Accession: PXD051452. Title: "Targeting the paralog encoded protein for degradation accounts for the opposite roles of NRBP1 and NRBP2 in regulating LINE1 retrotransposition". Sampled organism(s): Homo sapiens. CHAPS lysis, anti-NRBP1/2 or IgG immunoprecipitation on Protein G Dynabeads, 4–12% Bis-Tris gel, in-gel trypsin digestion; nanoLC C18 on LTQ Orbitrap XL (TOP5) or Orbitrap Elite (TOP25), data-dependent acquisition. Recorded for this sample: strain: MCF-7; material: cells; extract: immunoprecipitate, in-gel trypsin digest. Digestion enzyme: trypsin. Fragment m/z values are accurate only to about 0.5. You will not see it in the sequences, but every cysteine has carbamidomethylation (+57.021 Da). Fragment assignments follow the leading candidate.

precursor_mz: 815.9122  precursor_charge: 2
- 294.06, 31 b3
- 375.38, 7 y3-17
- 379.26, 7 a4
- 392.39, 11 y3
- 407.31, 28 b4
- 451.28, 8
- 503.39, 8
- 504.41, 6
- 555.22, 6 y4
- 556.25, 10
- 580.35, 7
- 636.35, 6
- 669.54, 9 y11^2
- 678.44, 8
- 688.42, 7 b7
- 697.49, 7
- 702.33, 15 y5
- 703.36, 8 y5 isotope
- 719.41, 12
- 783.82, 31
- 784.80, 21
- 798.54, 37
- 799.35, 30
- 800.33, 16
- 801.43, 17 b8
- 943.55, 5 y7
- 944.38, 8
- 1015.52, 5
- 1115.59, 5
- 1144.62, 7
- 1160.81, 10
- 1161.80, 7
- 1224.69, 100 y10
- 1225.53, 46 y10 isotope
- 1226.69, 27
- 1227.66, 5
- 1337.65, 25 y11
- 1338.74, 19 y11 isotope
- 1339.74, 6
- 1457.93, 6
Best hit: GHVLPLALQM(ox)YGCR (0.99)
PTMs: oxidation on M10; Chemical formula: C71H115N21O19S2; Theoretical neutral mass: 1629.8120 Da; Share of listed intensity explained: 54%; Backbone bonds with an ion: 7 of 13; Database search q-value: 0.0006; Source protein: Pumilio homolog 2 (PUM2, Q8TB72); Location: 801-814; Organism: Homo sapiens; Residues whose order the peaks leave open: G1-V3, P5-A7, G12-R14